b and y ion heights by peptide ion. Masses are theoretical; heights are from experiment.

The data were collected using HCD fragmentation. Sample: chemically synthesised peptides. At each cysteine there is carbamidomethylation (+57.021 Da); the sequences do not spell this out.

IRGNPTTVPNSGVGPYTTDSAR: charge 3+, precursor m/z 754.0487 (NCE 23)
333.188 3 y3
370.706 2 b7²⁺
420.240 5 b8²⁺
441.257 4 b4
448.215 2 y4
455.717 26 y8²⁺
468.767 1 b9²⁺
484.228 35 y9²⁺
525.788 2 b10²⁺
533.762 6 y10²⁺
549.263 7 y5
562.273 3 y11²⁺
569.304 6 b11²⁺
597.815 14 b12²⁺
605.789 3 y12²⁺
639.357 5 b6
647.349 16 b13²⁺
650.310 11 y6
675.860 11 b14²⁺
711.336 100 y14²⁺
724.386 1 b15²⁺
740.405 15 b7
760.871 7 y15²⁺
805.918 1 b16²⁺
813.374 5 y7
839.473 86 b8
856.442 1 b17²⁺
910.427 35 y8
967.448 66 y9
1050.569 4 b10
1066.516 6 y10
1123.538 7 y11
1137.601 3 b11
1194.623 9 b12
1210.570 4 y12
1293.691 17 b13
1324.613 3 y13
1350.712 9 b14
1421.666 22 y14

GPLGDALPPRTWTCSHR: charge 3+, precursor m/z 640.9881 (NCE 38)
155.081 91 b2
175.119 65 y1
268.166 15 b3
312.178 3 y2
325.187 8 b4
440.214 3 b5
511.251 2 b6
552.262 2 y8²⁺
600.788 8 y9²⁺
649.315 81 y10²⁺
705.857 35 y11²⁺
741.375 77 y12²⁺
798.889 20 y13²⁺
805.393 3 b15²⁺
827.399 100 y14²⁺
883.941 54 y15²⁺
947.415 10 y7

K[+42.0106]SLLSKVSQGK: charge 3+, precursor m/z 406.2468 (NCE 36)
147.113 100 y1
204.134 54 y2
258.145 42 b2
371.229 34 b3
419.225 82 y4
423.756 9 y8²⁺
518.293 61 y5
646.388 25 y6
733.420 44 y7
846.504 21 y8

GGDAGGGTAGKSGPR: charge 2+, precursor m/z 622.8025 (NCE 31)
115.050 6 b2
175.119 5 y1
230.077 70 b3
272.172 5 y2
301.114 19 b4
329.193 13 y3
336.693 2 y7²⁺
358.136 14 b5
387.217 3 y8²⁺
415.157 6 b6
415.728 12 y9²⁺
416.225 29 y4
444.238 34 y10²⁺
472.179 5 b7
472.749 76 y11²⁺
508.268 100 y12²⁺
544.320 7 y5
565.781 30 y13²⁺
573.226 5 b8
594.292 11 y14²⁺
601.342 40 y6
644.263 4 b9
672.379 35 y7
773.426 20 y8
829.380 3 b11
830.448 26 y9
887.469 36 y10
916.412 2 b12
944.491 70 y11
1015.528 6 y12

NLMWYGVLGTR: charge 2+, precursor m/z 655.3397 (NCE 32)
175.119 8 y1
228.134 49 b2
276.167 2 y2
333.188 11 y3
359.175 38 b3
446.272 13 y4
545.254 5 b4
545.341 5 y5
602.362 51 y6
708.317 1 b5
765.425 83 y7
951.505 100 y8
1082.545 69 y9